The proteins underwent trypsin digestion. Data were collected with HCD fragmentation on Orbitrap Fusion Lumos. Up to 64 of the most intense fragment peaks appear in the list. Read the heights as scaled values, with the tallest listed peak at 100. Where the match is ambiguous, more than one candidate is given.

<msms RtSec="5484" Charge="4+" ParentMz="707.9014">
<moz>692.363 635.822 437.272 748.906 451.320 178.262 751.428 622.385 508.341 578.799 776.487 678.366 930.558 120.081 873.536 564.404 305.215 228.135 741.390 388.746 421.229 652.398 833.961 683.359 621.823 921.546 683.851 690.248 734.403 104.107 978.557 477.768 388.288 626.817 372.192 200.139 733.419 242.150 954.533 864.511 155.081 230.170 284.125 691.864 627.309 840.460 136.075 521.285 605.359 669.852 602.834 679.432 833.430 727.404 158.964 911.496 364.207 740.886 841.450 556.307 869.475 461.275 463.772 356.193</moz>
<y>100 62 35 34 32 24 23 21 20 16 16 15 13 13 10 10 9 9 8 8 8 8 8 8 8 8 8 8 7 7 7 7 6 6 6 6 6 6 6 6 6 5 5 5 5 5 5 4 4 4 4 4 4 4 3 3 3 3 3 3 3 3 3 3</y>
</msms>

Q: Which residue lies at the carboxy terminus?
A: Lysine (K).

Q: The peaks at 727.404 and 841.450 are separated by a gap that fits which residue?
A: That is a gap of 114.046, so it matches asparagine (N) (residue mass 114.043).

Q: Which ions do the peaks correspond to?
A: y1 +K[TMTpro] 451.320, y2 +G 508.341, y3 +N 622.385, y4 +E 751.428, y5 +I 864.511, y6 +N 978.557, b4 727.404, b4++ 364.207, b5 +N 841.450, b5++ 421.229, b6 +I 954.533, b6++ 477.768, b7++ +S 521.285, b8++ +N[Deamidated] 578.799, b9++ +N 635.822, b10++ +L 692.363, b11++ +L 748.906, b13++ +IG 833.961, b14++ +A 869.475, y3-NH3 605.359, y4-H2O 733.419, y4-NH3 734.403, b9-H2O++ 626.817, b9-NH3++ 627.309, b10-H2O++ 683.359, b10-NH3++ 683.851, int. NI-CO 200.139, int. NI 228.135, int. IGA 242.150, int. GAIN 356.193, whole tag 305.215

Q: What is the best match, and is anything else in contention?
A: [TMTpro]-GHLDNISN[Deamidated]NLLIGAINIENGK[TMTpro], 0.85; or [TMTpro]-GHLDNISNN[Deamidated]LLIGAINIENGK[TMTpro], 0.10